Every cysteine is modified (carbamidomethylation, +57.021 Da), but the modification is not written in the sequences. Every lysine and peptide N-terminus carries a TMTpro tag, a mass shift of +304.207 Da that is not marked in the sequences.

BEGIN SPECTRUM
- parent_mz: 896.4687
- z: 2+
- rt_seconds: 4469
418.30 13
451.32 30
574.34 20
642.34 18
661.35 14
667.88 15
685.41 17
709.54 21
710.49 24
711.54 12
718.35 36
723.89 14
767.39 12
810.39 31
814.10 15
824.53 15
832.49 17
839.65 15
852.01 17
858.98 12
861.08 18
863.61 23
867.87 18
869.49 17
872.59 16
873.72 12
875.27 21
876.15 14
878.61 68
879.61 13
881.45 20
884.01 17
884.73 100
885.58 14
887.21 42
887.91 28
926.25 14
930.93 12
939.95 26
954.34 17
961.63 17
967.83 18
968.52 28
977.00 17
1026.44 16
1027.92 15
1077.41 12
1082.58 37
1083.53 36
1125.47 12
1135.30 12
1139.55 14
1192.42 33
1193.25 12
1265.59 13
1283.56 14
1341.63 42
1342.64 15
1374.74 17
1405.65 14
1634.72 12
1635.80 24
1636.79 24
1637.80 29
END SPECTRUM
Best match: LSSSSSN(+0.98)DSGNK
Reliability: 0.85
Alternative assignments: LSSSSSNDSGN(+0.98)K (0.10)
The fragments leave the site open.
Calculated mass: 1790.9143 Da | Cleavages seen: 5 of 11 | Protein: Neuroblast differentiation-associated protein AHNAK (AHNAK, Q09666) | Position in protein: 5862-5873 | Taxon: Homo sapiens | Neutral mass: 1790.923 Da | Order not shown by the fragments: S6-N7, S9-N11
Annotation (first sequence): 451.32 -> y1, 709.54 -> y4, 824.53 -> y5, 1026.44 -> y7, 1374.74 -> y11, 418.30 -> b1, 968.52 -> b7, 1341.63 -> b11, 574.34 -> b3-H2O, 661.35 -> b4-H2O, 887.21 -> prec-H2O++, 1342.64 -> b11 iso1

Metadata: Sample: Homo sapiens. Sample details: strain: HEK293A; material: cells; extract: streptavidin pulldown of biotinylated proteins; multiplexed conditions: Galphaq(Q209L)-TurboID, Galphaq(wild type)-TurboID, TurboID-CaaX control. Enzyme used for proteolysis: trypsin. These are CID spectra acquired on Orbitrap Fusion. Fragments were measured at unit resolution, so match them within 0.5 m/z.